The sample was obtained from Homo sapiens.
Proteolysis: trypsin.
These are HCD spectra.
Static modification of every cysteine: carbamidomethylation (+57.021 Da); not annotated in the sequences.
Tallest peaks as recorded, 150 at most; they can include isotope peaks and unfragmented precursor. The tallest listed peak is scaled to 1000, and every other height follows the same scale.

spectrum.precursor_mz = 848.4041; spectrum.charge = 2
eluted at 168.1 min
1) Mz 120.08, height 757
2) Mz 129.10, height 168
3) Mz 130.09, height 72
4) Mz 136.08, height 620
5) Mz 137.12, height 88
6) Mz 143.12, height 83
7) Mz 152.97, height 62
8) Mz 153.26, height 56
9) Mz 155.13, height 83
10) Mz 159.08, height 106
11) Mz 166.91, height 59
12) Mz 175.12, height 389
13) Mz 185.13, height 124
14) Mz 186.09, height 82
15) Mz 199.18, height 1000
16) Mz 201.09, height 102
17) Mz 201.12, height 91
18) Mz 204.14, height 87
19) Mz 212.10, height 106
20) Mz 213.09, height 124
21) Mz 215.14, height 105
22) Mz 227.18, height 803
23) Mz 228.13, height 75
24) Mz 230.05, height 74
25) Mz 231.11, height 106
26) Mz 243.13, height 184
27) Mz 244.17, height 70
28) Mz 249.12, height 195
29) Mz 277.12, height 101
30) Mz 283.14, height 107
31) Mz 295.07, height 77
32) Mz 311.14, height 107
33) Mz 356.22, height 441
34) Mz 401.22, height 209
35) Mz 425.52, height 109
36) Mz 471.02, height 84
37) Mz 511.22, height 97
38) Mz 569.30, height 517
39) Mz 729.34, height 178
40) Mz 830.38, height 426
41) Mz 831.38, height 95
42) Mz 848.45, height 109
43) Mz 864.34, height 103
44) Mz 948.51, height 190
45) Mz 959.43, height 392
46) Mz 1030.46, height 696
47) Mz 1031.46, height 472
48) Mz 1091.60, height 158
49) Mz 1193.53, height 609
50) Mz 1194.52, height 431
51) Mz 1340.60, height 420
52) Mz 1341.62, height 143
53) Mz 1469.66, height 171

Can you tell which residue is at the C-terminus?
It is arginine (R).

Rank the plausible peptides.
1) LLQ(deam)FYAETCPAPER - 99%

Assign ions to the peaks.
immonium F (120.08), immonium Y (136.08), y1 (175.12), a2 (199.18), internal AE (201.09), internal LQ(deam)-CO (215.14), b2 (227.18), internal LQ(deam) (243.13), internal Q(deam)F-CO (249.12), internal Q(deam)F (277.12), internal FY-CO (283.14), internal FY (311.14), b3 (356.22), y3 (401.22), internal Q(deam)FYA (511.22), y5 (569.30), y6 (729.34), y7 (830.38), y8 (959.43), y9 (1030.46), y9 isotope (1031.46), y10 (1193.53), y11 (1340.60), y12 (1469.66)

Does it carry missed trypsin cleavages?
The peptide contains none.

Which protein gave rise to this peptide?
Unconventional myosin-Ic (MYO1C, O00159), residues 153 to 166.